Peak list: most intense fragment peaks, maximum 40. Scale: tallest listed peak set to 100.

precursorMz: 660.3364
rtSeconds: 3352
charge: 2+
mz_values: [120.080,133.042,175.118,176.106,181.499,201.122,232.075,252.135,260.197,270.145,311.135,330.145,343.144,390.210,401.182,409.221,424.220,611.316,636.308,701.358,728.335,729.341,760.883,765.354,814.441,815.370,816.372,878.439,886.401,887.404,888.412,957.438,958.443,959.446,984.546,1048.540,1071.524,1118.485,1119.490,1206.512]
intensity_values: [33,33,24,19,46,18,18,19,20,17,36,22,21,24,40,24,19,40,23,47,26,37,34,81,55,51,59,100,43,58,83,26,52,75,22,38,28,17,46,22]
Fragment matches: y1 175.118; y3 390.210; y5 636.308; y6 765.354; y7 878.439; y9 1048.540; y6-CH4SO 701.358; y7-CH4SO 814.441; y9-CH4SO 984.546; b4-H2O 311.135; b5-H2O 424.220
Interpretation: EAAGLLEM[Oxidation]VSQR (0.99)
PTMs: oxidation on M8 | Calculated monoisotopic mass: 1318.6551 Da | Precursor mass error: +2.4 ppm | Explained intensity: 31% | Cleavages seen: 6 of 11 | Taxon: Toxoplasma gondii

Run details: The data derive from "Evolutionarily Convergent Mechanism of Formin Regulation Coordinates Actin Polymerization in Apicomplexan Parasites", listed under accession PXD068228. The sample was taken from Toxoplasma gondii ME49. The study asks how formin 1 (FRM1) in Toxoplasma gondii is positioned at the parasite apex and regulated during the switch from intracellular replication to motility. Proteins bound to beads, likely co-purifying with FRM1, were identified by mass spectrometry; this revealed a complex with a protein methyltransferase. Conditions of this sample: strain: ME49; extract: in-gel tryptic digest. Protease: trypsin. Measured on Orbitrap Eclipse.